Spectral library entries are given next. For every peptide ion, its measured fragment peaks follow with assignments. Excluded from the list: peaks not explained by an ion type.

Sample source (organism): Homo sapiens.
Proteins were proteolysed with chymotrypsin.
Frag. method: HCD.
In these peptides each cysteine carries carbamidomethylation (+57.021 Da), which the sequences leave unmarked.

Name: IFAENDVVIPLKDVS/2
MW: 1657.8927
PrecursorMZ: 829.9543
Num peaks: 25
233.166 28 a2
261.161 24 b2
332.198 10 b3
339.241 14 PLK internal
428.216 5 NDVV internal
430.159 6 AEND internal
448.242 16 y4
454.268 23 PLKD internal
553.337 37 PLKDV internal
658.380 100 y6
673.286 7 b6-17
690.312 8 b6
771.464 24 y7
772.355 6 b7-17
789.381 10 b7
870.533 11 y8
871.424 8 b8-17
888.450 14 b8
969.598 7 y9
1001.534 7 b9
1084.627 5 y10
1194.643 7 b11-17
1198.673 8 y11
1327.715 6 y12
1398.753 15 y13
How sure: 99%

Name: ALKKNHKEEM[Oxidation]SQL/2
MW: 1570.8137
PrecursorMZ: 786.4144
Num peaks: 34
157.134 4 a2
216.098 5 SQ internal
242.150 4 y2-18
243.134 3 y2-17
257.198 3 KK internal
260.161 3 y2
441.320 5 b4
494.229 3 y4
555.363 6 b5
613.323 9 b10(2+)
630.308 4 y10(2+)
656.840 8 b11(2+)
662.355 5 y11-64(2+)
664.427 3 a6
685.845 3 y11-17(2+)
692.422 11 b6
694.355 14 y11(2+)
711.863 11 b12-18(2+)
720.869 40 b12(2+)
750.897 3 y12(2+)
754.417 100 p-64(2+)
777.411 25 p-18(2+)
777.906 41 p-17(2+)
820.517 11 b7
880.410 7 y7
931.549 4 b8-18
949.559 6 b8
1017.469 8 y8
1067.514 5 y9-64
1078.602 8 b9
1131.512 14 y9
1195.608 5 y10-64
1225.637 5 b10
1259.608 11 y10
How sure: 99%

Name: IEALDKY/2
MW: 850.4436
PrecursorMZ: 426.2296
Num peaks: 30
102.055 8 immonium E
136.076 9 immonium Y
157.134 8 AL-28 internal
173.093 2 EA-28 internal
182.082 8 y1
183.077 3 EA-18 internal
185.129 9 AL internal
201.088 11 EA internal
201.124 2 LD-28 internal
215.140 100 a2
229.119 5 LD internal
243.135 51 b2
244.130 69 DK internal
269.648 1 y4(2+)
293.151 5 y2-17
296.161 6 b3-18
300.156 10 ALD internal
310.177 45 y2
314.172 12 b3
357.214 8 LDK internal
407.194 6 y3-18
408.178 2 y3-17
428.252 6 ALDK internal
429.199 7 EALD internal
520.278 3 y4-18
538.289 13 y4
591.315 6 y5-18
609.326 44 y5
720.358 14 y6-18
738.368 25 y6
How sure: 99%